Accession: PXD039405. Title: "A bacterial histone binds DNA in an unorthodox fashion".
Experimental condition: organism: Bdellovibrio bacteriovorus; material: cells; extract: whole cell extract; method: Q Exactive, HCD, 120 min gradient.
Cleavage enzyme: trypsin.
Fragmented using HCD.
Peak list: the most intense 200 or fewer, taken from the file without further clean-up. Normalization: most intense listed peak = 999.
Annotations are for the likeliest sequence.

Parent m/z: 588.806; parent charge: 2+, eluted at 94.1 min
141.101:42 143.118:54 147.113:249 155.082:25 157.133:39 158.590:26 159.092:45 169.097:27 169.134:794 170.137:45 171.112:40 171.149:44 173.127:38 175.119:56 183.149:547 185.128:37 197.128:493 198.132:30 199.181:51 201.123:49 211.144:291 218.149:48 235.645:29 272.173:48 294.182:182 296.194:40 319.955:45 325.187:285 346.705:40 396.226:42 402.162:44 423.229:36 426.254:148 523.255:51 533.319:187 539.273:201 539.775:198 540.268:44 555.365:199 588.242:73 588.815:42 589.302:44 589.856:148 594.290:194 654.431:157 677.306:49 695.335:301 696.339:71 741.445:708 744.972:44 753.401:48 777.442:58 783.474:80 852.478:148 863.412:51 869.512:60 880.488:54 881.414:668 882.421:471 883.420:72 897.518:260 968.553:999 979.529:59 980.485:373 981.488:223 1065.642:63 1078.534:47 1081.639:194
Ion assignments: 147.113 -> y1+ +K, 294.182 -> y2+ +F, 423.229 -> y3+ +E, 594.290 -> y5+ +GN, 695.335 -> y6+ +T, 881.414 -> y7+ +W, 980.485 -> y8+ +V, 539.273 -> y9++ +P, 197.128 -> b2+ +VP, 296.194 -> b3+ +V, 863.412 -> y7-H2O+, 169.134 -> a2+, 402.162 -> internal TGNE, 159.092 -> imm. W, 170.137 -> a2+ isotope, 198.132 -> b2+ isotope, 539.775 -> y9++ isotope, 696.339 -> y6+ isotope, 882.421 -> y7+ isotope, 883.420 -> y7+ 2nd isotope, 981.488 -> y8+ isotope
Peptide: VPVWTGNEFK (99%)
Formula: C56H81N13O15; Bonds covered: 8 of 9; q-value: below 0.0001; From protein: Uncharacterized RNA methyltransferase Bd2056 (Bd2056, Q6MLF5); Protein's organism: Bdellovibrio bacteriovorus; Stretches of unproven order: G6-N7